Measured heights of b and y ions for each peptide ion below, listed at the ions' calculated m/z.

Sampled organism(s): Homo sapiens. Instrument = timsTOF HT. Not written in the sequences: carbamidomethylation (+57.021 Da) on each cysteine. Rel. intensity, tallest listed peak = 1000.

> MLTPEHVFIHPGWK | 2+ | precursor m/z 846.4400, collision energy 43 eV
245.132;452 [b2] 333.192;553 [y2] 346.180;413 [b3] 390.214;279 [y3]
487.266;1000 [y4] 572.275;346 [b5] 624.325;268 [y5] 709.334;302 [b6]
737.409;475 [y6] 808.402;352 [b7] 884.478;609 [y7] 955.471;536 [b8]
983.546;486 [y8] 1068.555;391 [b9] 1120.605;279 [y9] 1205.614;196 [b10]
1249.648;173 [y10] 1302.666;268 [b11] 1346.700;173 [y11] 1359.688;251 [b12]
1447.748;274 [y12]

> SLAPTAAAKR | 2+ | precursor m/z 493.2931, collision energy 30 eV
303.214;274 [y2] 445.288;288 [y4] 516.325;133 [y5] 617.373;279 [y6]
714.426;1000 [y7] 785.463;460 [y8]

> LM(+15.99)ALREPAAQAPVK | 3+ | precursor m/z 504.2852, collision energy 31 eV
261.127;593 [b2] 332.164;679 [b3] 343.234;963 [y3] 414.271;1000 [y4]
485.263;938 [b9^2] 533.804;901 [y10^2] 542.330;716 [y5] 549.292;901 [b10^2]
590.346;494 [y11^2] 613.367;407 [y6] 625.864;889 [y12^2] 699.382;852 [y13^2]
730.392;568 [b6] 781.457;691 [y8] 910.499;778 [y9] 969.519;346 [b9]

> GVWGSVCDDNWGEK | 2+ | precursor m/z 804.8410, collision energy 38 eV
276.155;315 [y2] 333.177;585 [y3] 343.176;464 [b3] 400.198;554 [b4]
487.230;257 [b5] 519.256;320 [y4] 586.298;216 [b6] 633.299;496 [y5]
746.329;198 [b7] 748.326;135 [y6] 863.353;414 [y7] 976.383;180 [b9]
1023.384;955 [y8] 1090.426;207 [b10] 1122.452;446 [y9] 1209.484;640 [y10]
1266.505;1000 [y11] 1276.505;216 [b11] 1452.585;113 [y12]

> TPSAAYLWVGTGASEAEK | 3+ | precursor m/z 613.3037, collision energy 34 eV
347.193;734 [y3] 357.177;1000 [b4] 428.214;395 [b5] 563.267;532 [y5]
591.277;550 [b6] 634.304;284 [y6] 691.326;771 [y7] 704.361;899 [b7]
792.373;284 [y8] 820.402;395 [y16^2] 849.395;707 [y9] 890.441;376 [b8]
948.463;798 [y10]

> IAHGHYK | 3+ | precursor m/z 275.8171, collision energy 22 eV
310.176;629 [y2] 321.161;794 [y5^2] 356.680;1000 [y6^2] 447.235;361 [y3]
504.257;546 [y4] 641.315;526 [y5]

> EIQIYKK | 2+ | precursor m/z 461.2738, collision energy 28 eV
243.134;311 [b2] 275.208;235 [y2] 371.193;64 [b3] 438.271;798 [y3]
484.277;210 [b4] 551.355;860 [y4] 679.414;1000 [y5] 775.435;95 [b6]
792.498;109 [y6]

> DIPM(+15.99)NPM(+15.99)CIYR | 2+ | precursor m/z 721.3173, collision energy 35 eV
338.182;1000 [y2] 451.266;638 [y3] 611.297;362 [y4] 758.332;733 [y5]
855.385;619 [y6] 969.428;324 [y7] 1213.516;562 [y9]

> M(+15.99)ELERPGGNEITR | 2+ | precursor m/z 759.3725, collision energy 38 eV
277.085;541 [b2] 389.251;789 [y3] 390.169;541 [b3] 518.293;298 [y4]
519.212;516 [b4] 632.336;665 [y5] 675.313;323 [b5] 689.358;286 [y6]
746.379;373 [y7] 829.387;180 [b7] 843.432;1000 [y8] 999.533;428 [y9]
1129.494;627 [b10] 1242.578;460 [b11] 1343.626;286 [b12]

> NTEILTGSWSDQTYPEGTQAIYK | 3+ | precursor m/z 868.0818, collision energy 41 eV
216.098;99 [b2] 310.176;211 [y2] 345.140;361 [b3] 423.260;249 [y3]
458.225;455 [b4] 494.297;87 [y4] 503.764;577 [y9^2] 571.309;410 [b5]
585.295;356 [y10^2] 622.356;326 [y5] 672.356;139 [b6] 723.404;221 [y6]
729.378;144 [b7] 780.425;254 [y7] 816.410;85 [b8] 893.918;102 [y15^2]
909.468;266 [y8] 965.945;144 [y17^2] 1002.489;154 [b9] 1006.520;1000 [y9]
1016.468;214 [y18^2] 1073.010;167 [y19^2] 1089.521;97 [b10] 1129.552;159 [y20^2]
1169.584;162 [y10] 1204.548;97 [b11] 1270.631;154 [y11] 1332.607;77 [b12]
1433.654;57 [b13] 1513.717;104 [y13]

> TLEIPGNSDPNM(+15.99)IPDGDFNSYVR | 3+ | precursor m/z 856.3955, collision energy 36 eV
344.182;438 [b3] 393.201;259 [y6^2] 457.266;590 [b4] 524.283;449 [y4]
536.738;230 [y9^2] 554.318;275 [b5] 585.265;315 [y10^2] 638.326;247 [y5]
641.807;180 [y11^2] 715.324;416 [y12^2] 725.383;326 [b7] 785.394;236 [y6]
812.415;242 [b8] 820.872;697 [y14^2] 878.386;264 [y15^2] 900.421;399 [y7]
927.442;556 [b9] 957.442;242 [y8] 978.923;461 [y17^2] 1055.960;668 [y19^2]
1072.469;163 [y9] 1112.502;348 [y20^2] 1169.522;1000 [y10] 1282.606;433 [y11]
1285.573;129 [b12] 1398.657;197 [b13]

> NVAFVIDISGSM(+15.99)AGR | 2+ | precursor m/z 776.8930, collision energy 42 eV
285.156;779 [b3] 432.224;1000 [b4] 450.213;521 [y4] 531.293;350 [b5]
594.266;714 [y6] 644.377;307 [b6] 681.298;436 [y7] 759.404;229 [b7]
794.383;821 [y8] 909.409;400 [y9] 959.520;371 [b9] 1022.494;850 [y10]
1121.562;250 [y11] 1268.630;371 [y12] 1339.667;171 [y13]

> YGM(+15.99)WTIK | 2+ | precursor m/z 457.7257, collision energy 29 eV
221.092;464 [b2] 260.197;416 [y2] 361.245;576 [y3] 368.127;832 [b3]
547.324;352 [y4] 694.359;560 [y5] 751.381;1000 [y6]